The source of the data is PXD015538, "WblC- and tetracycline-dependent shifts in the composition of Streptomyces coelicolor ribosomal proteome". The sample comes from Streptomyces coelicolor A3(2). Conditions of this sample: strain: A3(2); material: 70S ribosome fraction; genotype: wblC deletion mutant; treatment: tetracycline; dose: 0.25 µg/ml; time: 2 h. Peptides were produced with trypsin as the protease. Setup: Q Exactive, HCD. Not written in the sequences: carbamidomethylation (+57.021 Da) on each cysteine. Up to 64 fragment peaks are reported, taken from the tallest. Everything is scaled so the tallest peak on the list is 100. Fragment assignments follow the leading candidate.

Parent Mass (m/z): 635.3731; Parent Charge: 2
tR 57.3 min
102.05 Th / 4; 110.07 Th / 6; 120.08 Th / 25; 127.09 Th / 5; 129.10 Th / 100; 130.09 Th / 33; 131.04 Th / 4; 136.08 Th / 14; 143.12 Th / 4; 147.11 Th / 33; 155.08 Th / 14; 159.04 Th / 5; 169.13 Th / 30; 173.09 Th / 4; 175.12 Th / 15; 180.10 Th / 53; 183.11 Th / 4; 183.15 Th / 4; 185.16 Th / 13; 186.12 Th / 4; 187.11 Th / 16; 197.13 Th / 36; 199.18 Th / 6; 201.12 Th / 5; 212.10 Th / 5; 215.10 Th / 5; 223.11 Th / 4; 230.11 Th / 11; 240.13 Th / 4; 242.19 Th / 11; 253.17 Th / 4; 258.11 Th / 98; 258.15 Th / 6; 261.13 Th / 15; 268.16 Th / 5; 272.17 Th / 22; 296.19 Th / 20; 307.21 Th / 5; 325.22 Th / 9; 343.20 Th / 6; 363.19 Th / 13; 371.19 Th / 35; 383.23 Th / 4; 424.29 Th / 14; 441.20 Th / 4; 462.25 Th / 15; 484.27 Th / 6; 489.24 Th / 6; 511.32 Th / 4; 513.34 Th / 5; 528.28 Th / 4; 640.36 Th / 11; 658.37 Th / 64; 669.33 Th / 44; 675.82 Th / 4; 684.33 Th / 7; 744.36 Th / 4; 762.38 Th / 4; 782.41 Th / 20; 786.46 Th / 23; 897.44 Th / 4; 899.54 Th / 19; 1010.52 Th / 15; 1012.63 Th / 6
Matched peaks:
147.11	y1
363.19	y3
462.25	y4
658.37	y6
786.46	y7
899.54	y8
1012.63	y9
159.04	b1
258.11	b2
371.19	b3
484.27	b4
129.10	y1-H2O
130.09	y1-NH3
258.15	y2-H2O
640.36	y6-H2O
131.04	a1
230.11	a2
343.20	a3
296.19	int. PVV
325.22	int. KPV
383.23	int. PVVS
424.29	int. KPVV
102.05	Imm-E
First choice: (carb)-DVLLKPVVSEK
How sure: 85%
Next best: anything else 15%
Mods: carbamylation on the N-terminus
Formula: C57H100N14O18
Calculated mass: 1268.7340 Da
Precursor error: -1.9 ppm
Matched intensity: 54%
Bond coverage: 8 of 10
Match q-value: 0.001
Source protein: Large ribosomal subunit protein uL23 (rplW, Q9L0D8)
Location: 48-58
Observed mass: 1268.732 Da
Residues the ladder does not order: P6-V7, S9-E10